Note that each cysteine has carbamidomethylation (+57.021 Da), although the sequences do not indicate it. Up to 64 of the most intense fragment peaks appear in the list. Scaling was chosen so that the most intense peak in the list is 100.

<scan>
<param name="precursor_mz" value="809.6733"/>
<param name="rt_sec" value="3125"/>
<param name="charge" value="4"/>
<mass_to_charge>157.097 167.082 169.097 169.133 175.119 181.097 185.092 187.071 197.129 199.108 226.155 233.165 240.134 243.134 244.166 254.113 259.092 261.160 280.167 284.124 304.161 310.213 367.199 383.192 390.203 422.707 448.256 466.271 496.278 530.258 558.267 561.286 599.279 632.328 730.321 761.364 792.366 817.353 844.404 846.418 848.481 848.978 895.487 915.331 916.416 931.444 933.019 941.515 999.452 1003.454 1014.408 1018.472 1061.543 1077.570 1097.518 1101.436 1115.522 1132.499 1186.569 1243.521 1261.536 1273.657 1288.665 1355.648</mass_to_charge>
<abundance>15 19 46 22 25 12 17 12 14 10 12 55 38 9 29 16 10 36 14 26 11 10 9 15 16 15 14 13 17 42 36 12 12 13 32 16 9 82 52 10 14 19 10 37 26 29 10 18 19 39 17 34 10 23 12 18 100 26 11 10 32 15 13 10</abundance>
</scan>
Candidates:
1) ADPVLLNNHSNLKPAPTVPAAPSSPDATSEPK (prob. 0.90)
Mods: none
Elemental formula: C141H227N39O48
Calculated monoisotopic mass: 3234.6521 Da
Precursor error: +3.7 ppm
Explained intensity: 39%
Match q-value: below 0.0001
Species: Mus musculus
What each peak is: b2+ 187.071; y2-H2O+ 226.155; internal PAA 240.134; y2+ 244.166; b3+ 284.124; internal PVL 310.213; internal PAPT 367.199; b4+ 383.192; y8++ 422.707; b5+ 496.278; y11++ 558.267; y5+ 561.286; y6+ 632.328; y7-NH3+ 730.321; y8+ 844.404; y9+ 931.444; b18++ 941.515; y10+ 1018.472; b10+ 1061.543; y11-H2O+ 1097.518; y11+ 1115.522; y12+ 1186.569; b12+ 1288.665

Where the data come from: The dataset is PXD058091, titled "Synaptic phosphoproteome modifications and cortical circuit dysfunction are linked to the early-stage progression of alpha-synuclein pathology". Sample: Mus musculus. Sample details: strain: C57; material: sensorimotor cortex homogenate; treatment: monomeric alpha-synuclein (control); time: 3 months post-injection; extract: phosphopeptide enrichment (PolyMAC). Digestion was done with trypsin. Note that the data were acquired on Orbitrap Fusion Lumos with HCD fragmentation.